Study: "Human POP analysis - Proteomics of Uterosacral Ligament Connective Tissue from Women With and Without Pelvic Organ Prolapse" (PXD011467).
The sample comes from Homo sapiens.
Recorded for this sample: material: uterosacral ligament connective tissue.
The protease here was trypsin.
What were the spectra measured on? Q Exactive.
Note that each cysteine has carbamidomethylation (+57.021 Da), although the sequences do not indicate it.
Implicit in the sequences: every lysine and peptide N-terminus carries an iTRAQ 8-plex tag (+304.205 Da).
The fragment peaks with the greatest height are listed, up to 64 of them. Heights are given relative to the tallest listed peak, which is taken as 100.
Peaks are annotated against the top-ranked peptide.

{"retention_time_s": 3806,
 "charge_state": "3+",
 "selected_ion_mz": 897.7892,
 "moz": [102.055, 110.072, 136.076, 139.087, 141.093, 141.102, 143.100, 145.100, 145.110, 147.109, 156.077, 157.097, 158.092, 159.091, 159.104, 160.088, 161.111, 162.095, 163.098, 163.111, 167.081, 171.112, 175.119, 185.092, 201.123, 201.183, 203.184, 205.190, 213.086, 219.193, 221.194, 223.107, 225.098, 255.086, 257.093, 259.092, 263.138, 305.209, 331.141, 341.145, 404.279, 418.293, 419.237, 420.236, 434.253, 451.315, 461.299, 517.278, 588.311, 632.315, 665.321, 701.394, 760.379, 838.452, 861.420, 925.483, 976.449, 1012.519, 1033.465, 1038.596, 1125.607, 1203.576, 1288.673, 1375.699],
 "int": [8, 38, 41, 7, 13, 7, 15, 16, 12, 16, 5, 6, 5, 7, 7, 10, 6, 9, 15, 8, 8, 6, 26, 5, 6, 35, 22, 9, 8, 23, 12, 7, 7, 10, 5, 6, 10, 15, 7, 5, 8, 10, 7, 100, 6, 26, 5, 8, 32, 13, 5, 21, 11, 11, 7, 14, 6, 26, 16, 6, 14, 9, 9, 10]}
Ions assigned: {"y1 +R": 175.12, "y4 +NVE": 517.28, "y5 +A": 588.31, "y6 +I": 701.39, "y7 +H": 838.45, "y8 +S": 925.48, "y9 +S": 1012.52, "y10 +L": 1125.61, "y11 +Y": 1288.67, "y12 +S": 1375.70, "b1 +D": 420.24, "b3 +PD": 632.32, "b4 +Q": 760.38, "b5 +T": 861.42, "b6 +D": 976.45, "b7 +G": 1033.47, "b9 +LG": 1203.58, "y1-NH3": 158.09, "internal GL": 171.11, "internal PD-CO": 185.09, "internal LS": 201.12, "internal PD": 213.09, "internal SH": 225.10, "internal PDQ": 341.15, "imm E": 102.06, "imm H": 110.07, "imm Y": 136.08}
ID: DPDQTDGLGLSYLSSHIANVER
Probability correct: 99%
Next best: none close
Elemental formula: C108[13C]7H183N32[15N]O41
Matched intensity: 54%
Cleavages seen: 17 of 21
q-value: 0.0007
From protein: Gelsolin (GSN, P06396)
Position in protein: 398-419
Precursor neutral mass: 2690.346 Da
Order not shown by the fragments: P2-D3, L8-G9, N19-E21